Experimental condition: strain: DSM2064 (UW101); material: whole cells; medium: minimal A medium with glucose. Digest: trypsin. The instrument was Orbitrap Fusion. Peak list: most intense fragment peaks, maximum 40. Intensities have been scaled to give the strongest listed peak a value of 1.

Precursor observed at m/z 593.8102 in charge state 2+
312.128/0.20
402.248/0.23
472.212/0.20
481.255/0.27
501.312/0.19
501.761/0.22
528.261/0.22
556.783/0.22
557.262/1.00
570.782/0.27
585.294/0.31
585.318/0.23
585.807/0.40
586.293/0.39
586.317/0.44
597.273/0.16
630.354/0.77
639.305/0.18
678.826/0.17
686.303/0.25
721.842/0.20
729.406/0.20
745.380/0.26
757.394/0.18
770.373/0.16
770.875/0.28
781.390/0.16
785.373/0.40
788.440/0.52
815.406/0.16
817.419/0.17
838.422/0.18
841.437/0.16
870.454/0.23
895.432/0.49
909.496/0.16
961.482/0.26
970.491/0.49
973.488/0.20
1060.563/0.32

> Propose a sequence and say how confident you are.
GRDIDEVLNR
ID confidence: 99%

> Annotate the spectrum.
m/z 312.13: b3-NH3
m/z 402.25: y3
m/z 501.31: y4
m/z 556.78: y9-NH3++
m/z 557.26: b5
m/z 585.29: precursor-NH3++
m/z 630.35: y5
m/z 686.30: b6
m/z 745.38: y6
m/z 785.37: b7
m/z 841.44: y7-NH3
m/z 973.49: y8